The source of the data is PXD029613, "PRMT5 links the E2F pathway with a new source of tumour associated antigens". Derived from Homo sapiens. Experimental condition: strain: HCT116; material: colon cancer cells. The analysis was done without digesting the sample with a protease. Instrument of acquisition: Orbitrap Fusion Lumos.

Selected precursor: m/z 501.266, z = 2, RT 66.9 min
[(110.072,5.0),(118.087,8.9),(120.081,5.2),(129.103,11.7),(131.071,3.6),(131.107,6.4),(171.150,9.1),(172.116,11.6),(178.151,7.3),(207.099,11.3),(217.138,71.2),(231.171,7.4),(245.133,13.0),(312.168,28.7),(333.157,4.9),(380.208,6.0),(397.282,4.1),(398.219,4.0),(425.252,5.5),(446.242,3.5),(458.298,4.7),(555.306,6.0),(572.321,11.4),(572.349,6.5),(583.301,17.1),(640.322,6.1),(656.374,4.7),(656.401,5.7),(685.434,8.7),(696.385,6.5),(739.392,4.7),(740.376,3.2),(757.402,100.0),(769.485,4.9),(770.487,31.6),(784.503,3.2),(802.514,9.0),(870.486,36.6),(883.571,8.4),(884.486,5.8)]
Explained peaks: [(110.072, "immonium H"), (118.087, "y1"), (120.081, "immonium F"), (217.138, "a2"), (245.133, "b2"), (312.168, "y3"), (333.157, "int GQF"), (398.219, "int FLH"), (425.252, "y4"), (446.242, "int LGQF"), (572.321, "y5"), (740.376, "y7-NH3"), (757.402, "y7"), (870.486, "y8")]
Possible peptides:
- MLGQFLHGV (confidence 99%)
Monoisotopic mass: 1000.5164 Da | Share of listed intensity explained: 59% | Backbone bonds with an ion: 6 of 8 | Observed mass: 1000.517 Da | Order not shown by the fragments: G3-Q4, H7-G8